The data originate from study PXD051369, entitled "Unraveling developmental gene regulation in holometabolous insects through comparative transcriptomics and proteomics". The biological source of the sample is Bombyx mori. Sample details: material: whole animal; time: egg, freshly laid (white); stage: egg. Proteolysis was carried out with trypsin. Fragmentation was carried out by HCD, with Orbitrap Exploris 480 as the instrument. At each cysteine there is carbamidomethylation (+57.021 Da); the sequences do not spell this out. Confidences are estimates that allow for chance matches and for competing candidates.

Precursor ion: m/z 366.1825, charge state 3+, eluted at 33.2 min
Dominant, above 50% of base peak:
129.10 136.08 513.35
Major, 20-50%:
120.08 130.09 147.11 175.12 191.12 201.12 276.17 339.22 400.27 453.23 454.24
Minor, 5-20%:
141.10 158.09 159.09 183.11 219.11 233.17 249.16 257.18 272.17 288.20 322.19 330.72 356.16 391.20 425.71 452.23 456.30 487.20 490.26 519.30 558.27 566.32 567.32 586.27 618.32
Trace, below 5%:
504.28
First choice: DLEGYKDTR
Est. probability: 98%
Other candidates: -
Chemical formula: C46H73N13O18 | Calculated mass: 1095.5197 Da | Intensity explained: 27% | Protein: N-alpha-acetyltransferase 15, NatA auxiliary subunit (A0A8R1WJQ2) | Taxon: Bombyx mori
Matched peaks:
- 175.12: y1
- 276.17: y2
- 391.20: y3
- 519.30: y4
- 158.09: y1-NH3
- 425.71: y7-H2O++
- 201.12: a2
- 136.08: imm. Y